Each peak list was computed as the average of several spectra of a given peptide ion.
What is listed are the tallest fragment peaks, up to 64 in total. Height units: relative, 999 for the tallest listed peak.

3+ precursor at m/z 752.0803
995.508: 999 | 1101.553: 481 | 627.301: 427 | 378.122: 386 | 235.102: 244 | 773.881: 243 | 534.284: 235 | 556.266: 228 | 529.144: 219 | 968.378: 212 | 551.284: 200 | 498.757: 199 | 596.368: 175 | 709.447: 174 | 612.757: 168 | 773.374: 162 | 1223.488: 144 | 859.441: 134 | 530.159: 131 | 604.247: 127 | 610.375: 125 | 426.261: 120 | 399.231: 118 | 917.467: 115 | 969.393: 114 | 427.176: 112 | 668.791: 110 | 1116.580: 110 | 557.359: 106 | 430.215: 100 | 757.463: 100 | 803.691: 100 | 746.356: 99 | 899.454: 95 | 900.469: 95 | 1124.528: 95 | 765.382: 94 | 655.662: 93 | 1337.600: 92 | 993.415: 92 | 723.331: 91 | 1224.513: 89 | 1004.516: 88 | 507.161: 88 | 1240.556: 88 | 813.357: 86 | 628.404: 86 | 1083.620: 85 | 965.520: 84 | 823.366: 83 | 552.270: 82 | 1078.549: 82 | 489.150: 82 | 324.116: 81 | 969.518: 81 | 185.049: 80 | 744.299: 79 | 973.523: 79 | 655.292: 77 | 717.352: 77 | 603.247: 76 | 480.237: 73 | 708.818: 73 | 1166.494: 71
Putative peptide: VVAGVLGIPFEAPSC(cam)EAVLGLR, 0.90
Mods: carbamidomethylation on C15
Chemical formula: C102H168N26O29S
Intensity explained: 24%
Backbone bonds with an ion: 9 of 21
Order not shown by the fragments: V1-V5, L6-G7, P9-A12, V18-R22
Annotated peaks: y5 557.359; y6 628.404; y7 757.463; y8 917.467; y9 1004.516; y10 1101.553; y10++ 551.284; y14++ 773.374; b5 426.261; b7 596.368; b8 709.447; y8-H2O 899.454; y8-NH3 900.469; y14++ M+1 773.881

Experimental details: The sample comes from Zea mays. Fragmentation by CID.